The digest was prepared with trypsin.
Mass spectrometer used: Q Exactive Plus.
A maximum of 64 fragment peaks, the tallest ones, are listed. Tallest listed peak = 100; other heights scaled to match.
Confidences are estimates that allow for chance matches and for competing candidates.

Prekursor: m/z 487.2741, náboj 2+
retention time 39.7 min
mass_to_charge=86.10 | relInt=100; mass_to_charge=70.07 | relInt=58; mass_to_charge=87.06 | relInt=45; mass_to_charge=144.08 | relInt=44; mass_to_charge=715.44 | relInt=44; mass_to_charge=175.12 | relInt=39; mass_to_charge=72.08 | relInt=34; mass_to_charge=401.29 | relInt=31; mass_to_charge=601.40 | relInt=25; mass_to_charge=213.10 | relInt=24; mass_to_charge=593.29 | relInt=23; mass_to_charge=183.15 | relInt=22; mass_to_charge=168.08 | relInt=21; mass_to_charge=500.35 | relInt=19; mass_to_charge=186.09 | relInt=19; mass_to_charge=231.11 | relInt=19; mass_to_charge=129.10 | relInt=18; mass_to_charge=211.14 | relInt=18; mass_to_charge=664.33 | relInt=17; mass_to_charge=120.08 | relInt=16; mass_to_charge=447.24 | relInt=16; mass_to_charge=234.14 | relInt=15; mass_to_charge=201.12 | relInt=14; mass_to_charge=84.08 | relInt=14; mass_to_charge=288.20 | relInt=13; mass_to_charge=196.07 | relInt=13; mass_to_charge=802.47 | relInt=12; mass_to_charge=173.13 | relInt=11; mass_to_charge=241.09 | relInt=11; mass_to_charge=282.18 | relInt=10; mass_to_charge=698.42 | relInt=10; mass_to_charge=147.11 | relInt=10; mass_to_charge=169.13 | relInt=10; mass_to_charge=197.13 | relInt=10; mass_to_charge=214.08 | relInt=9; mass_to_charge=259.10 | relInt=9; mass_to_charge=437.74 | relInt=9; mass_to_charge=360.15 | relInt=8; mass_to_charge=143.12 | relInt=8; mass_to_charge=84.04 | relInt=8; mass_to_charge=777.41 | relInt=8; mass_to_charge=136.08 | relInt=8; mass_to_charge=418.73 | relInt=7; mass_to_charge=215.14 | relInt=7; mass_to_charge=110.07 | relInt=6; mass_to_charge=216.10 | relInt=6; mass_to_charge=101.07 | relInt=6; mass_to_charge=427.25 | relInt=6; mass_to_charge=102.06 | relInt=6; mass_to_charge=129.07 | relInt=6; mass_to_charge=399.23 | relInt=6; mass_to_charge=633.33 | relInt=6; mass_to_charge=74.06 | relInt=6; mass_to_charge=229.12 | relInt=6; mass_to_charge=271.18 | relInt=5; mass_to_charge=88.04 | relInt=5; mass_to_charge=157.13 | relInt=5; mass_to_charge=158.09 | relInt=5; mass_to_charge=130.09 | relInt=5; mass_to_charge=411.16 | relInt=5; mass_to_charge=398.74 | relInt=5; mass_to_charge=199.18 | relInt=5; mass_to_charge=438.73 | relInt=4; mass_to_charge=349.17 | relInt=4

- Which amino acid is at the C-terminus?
  It is lysine (K).

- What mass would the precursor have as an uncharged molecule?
  In daltons, 972.534, from (m/z − 1.00728) × 2.

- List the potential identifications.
  VPLAPFDSK
Probability: 90%

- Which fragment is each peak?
  70.07  P immonium
72.08  V immonium
84.08  K-NH3 immonium
86.10  L/I immonium
88.04  D immonium
120.08  F immonium
129.10  y1-H2O
130.09  y1-NH3
147.11  y1
169.13  a2
197.13  b2
234.14  y2
282.18  PLA internal
349.17  y3
360.15  PFD internal
437.74  y8(2+)
593.29  y5
664.33  y6
777.41  y7

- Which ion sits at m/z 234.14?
  It is y2 at m/z 234.14: the last 2 residues (SK), charge 1+.

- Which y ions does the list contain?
  y1, y2, y3, y5, y6, y7 and y8.

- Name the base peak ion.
  m/z 86.10 is L/I immonium: the immonium ion of leucine or isoleucine.

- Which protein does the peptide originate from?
  Phospholipid/glycerol acyltransferase domain-containing protein (PHATRDRAFT_50031, B7GCP3), residues 329 to 337.